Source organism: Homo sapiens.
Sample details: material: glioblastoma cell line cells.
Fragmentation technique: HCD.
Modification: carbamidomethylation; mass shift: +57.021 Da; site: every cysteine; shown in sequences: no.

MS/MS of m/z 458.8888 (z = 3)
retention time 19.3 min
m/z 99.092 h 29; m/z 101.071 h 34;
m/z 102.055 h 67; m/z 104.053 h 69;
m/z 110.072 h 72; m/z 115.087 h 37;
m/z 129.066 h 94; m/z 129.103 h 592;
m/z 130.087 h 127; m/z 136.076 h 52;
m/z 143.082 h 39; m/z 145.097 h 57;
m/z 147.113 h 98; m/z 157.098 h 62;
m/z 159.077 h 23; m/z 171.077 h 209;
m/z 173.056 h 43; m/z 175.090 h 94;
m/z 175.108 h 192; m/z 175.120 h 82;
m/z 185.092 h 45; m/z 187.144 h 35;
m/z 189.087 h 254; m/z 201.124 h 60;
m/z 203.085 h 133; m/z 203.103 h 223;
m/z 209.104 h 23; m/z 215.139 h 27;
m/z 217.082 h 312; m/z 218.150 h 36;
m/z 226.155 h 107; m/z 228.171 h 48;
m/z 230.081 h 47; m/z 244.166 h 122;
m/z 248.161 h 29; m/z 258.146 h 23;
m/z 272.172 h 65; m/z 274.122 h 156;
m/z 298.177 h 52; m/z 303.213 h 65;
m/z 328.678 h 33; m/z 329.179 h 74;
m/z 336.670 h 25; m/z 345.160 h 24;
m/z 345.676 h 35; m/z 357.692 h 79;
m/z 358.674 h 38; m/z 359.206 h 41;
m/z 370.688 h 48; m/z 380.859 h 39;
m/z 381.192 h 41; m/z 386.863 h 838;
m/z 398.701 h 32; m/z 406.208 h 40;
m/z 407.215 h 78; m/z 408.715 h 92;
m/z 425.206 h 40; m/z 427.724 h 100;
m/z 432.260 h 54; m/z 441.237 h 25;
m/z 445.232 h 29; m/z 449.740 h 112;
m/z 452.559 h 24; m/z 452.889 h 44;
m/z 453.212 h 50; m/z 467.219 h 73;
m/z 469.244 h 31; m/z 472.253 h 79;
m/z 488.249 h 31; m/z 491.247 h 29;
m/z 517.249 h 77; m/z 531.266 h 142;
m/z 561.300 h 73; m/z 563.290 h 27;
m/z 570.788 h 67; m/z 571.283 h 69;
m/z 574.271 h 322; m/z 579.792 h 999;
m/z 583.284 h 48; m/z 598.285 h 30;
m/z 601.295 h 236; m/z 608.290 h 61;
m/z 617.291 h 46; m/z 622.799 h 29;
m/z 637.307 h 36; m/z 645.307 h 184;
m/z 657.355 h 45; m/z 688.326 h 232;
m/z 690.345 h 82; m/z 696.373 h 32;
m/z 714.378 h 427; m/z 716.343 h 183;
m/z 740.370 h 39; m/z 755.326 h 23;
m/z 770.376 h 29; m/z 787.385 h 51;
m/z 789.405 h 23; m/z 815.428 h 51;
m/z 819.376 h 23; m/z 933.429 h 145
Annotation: 175.12 is y1 +R, 303.21 is y2 +K, 432.26 is y3 +E, 561.30 is y4 +E, 690.35 is y5 +E, 345.68 is y5^2, 933.43 is y7 +NE, 467.22 is y7^2, 531.27 is y8^2 +K, 579.79 is y9^2 +P, 386.86 is y9^3, 637.31 is y10^2 +D, 217.08 is b2 +TD, 336.67 is y5-H2O^2, 570.79 is y9-H2O^2, 571.28 is y9-NH3^2, 425.21 is b4-NH3, 189.09 is a2, 452.89 is precursor-H2O^3, 453.21 is precursor-NH3^3, 469.24 is internal-PKNE, 598.29 is internal-PKNEE, 102.06 is immonium E
Hits:
1) TDPKNEEEEKR: 99%
Modified residues: none | Molecular formula: C55H91N17O24 | Matched intensity: 36% | Backbone bonds with an ion: 9 of 10 | From protein: DBIRD complex subunit ZNF326 (ZNF326, Q5BKZ1) | Protein positions: 274-284 | Precursor neutral mass: 1373.645 Da | Residues whose order the peaks leave open: N5-E6